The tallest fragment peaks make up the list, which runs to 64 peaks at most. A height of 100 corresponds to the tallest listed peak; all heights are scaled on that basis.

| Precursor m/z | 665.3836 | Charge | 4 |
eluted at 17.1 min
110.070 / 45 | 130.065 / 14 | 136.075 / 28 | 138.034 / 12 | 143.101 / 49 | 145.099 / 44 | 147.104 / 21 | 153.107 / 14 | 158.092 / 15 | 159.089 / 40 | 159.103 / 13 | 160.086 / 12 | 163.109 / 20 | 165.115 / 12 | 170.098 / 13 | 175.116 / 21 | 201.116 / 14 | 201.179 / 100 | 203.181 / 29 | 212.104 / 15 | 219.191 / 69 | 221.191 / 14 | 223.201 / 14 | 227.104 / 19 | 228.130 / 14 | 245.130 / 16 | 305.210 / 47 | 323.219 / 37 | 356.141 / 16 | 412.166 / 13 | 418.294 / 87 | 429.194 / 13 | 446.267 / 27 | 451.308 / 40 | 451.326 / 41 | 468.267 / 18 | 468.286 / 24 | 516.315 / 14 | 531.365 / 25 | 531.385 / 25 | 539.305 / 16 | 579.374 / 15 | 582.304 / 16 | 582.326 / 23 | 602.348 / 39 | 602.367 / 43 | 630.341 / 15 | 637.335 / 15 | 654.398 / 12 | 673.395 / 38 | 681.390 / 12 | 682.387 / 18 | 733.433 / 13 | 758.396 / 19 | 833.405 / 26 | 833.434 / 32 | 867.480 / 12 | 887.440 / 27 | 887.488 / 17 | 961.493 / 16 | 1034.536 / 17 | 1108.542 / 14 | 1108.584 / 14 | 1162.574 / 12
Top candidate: (+304.21)-IIASSSGAMK(+304.21)PEEVAQK(+304.21), probable
Modifications: an iTRAQ 8-plex tag on the N-terminus, an iTRAQ 8-plex tag on K10 and an iTRAQ 8-plex tag on K17 | Chemical formula: C95[13C]21H200N29[15N]3O35S | Calculated monoisotopic mass: 2657.5190 Da | Mass error: -5.2 ppm | Explained intensity: 11% | Bond coverage: 4 of 16 | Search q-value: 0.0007
Interpreted peaks: 418.294 -> b1 | 451.326 -> y1 | 531.385 -> b2 | 579.374 -> y2

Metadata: Biological source: Arachis hypogaea. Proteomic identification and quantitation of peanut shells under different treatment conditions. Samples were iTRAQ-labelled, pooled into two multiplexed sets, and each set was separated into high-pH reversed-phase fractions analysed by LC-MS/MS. Recorded for this sample: run type: fraction series; material: shell; extract: high-pH reversed-phase peptide fraction; itraq channels: mixed treatment conditions. Digest: trypsin. Instrument = TripleTOF 5600.